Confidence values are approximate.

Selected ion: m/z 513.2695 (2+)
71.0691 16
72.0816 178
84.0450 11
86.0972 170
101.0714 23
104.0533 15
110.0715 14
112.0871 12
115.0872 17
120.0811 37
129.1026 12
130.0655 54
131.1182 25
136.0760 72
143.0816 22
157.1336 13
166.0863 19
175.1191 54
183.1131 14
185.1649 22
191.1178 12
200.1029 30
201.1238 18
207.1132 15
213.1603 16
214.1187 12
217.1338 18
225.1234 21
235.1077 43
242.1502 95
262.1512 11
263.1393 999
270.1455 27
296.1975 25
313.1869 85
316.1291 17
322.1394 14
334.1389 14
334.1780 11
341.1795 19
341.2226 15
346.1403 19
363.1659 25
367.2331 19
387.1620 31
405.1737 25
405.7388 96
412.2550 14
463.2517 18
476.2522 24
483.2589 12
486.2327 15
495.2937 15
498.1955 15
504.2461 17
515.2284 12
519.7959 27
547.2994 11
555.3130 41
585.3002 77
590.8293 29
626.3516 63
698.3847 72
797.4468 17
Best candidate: LQAYSTVPF (99%)
PTMs: none
Theoretical neutral mass: 1024.5229 Da
Share of listed intensity explained: 64%
Cleavages seen: 6 of 8
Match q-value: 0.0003
Protein match: Fructose-1,6-bisphosphatase (glpX, Q0RCQ6)
Protein positions: 326-334
Observed mass: 1024.524 Da
Assignments:
mz,ion
72.0816,immonium V
84.0450,immonium Q-NH3
86.0972,immonium L/I
101.0714,immonium Q
120.0811,immonium F
136.0760,immonium Y
166.0863,y1
183.1131,int TV-H2O
200.1029,int QA
201.1238,int TV
207.1132,int AY-CO
225.1234,b2-NH3
235.1077,int AY
242.1502,b2
263.1393,y2
313.1869,b3
322.1394,int AYS
363.1659,int QAY
463.2517,y4
476.2522,b4

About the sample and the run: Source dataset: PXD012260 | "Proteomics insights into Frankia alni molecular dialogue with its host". The sample under study is from Frankia alni ACN14a. Conditions of this sample: strain: ACN14a. Protease used: trypsin. The spectra were recorded on Q Exactive.